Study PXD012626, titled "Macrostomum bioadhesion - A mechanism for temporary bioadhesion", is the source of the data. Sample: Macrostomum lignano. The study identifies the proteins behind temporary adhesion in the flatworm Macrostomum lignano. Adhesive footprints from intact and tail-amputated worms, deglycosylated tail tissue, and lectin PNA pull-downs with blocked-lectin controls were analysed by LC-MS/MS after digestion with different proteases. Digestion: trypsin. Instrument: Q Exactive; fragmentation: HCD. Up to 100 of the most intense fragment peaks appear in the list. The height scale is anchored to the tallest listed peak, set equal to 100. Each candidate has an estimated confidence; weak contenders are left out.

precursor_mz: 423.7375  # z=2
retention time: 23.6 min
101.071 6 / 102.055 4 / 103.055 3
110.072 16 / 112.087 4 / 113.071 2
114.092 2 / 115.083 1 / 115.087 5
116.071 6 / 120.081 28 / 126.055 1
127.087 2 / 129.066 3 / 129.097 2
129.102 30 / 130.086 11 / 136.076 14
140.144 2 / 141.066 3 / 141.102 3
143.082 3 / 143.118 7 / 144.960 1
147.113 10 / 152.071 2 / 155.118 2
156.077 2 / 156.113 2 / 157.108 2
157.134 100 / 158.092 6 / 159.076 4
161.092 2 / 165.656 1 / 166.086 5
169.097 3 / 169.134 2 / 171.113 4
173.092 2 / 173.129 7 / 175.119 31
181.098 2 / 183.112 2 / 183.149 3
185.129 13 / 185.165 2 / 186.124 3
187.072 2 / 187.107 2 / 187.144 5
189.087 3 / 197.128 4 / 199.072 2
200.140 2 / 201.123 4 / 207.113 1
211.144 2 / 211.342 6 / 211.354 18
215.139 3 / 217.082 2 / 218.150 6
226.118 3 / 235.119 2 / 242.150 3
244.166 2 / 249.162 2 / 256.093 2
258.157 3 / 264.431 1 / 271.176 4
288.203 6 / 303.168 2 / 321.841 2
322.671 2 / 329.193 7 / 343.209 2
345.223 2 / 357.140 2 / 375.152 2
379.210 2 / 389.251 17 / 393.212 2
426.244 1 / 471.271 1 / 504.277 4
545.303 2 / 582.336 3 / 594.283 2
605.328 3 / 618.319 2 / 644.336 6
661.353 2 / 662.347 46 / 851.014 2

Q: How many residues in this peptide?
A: Number of residues: 8.

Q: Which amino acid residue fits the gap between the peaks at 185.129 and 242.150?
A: Between the peaks lies a gap of 57.021, matching glycine (G), for which the residue mass is 57.021.

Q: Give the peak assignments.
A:
  112.087 R-NH3 immonium
  141.066 int GT-H2O
  143.118 int IG-CO
  157.108 y(1)-H2O
  157.134 a(2)
  158.092 y(1)-NH3
  159.076 int GT
  171.113 int IG
  175.119 y(1)
  185.129 b(2)
  187.144 int TL-CO
  189.087 int TD-CO
  197.128 int TL-H2O
  199.072 int TD-H2O
  215.139 int TL
  217.082 int TD
  242.150 b(3)
  271.176 y(2)-NH3
  288.203 y(2)
  303.168 y(5)++
  322.671 y(6)-H2O++
  375.152 int GTDT
  379.210 y(7)-H2O++
  389.251 y(3)
  504.277 y(4)
  605.328 y(5)
  644.336 y(6)-H2O
  662.347 y(6)

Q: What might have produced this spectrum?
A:
#1 AIGTDTLR (0.99)

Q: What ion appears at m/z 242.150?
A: At m/z 242.150 the ion is b(3), which denotes the first 3 residues (AIG), charge 1+.

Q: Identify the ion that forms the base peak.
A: m/z: 157.134 | Ion: a(2) | Description: the first 2 residues (AI), charge 1+, minus CO

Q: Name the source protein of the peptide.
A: Major vault protein (A0A1I8JD39), residues 794 to 801.

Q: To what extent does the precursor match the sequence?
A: Against the calculated m/z of 423.7376, the error is -0.3 ppm.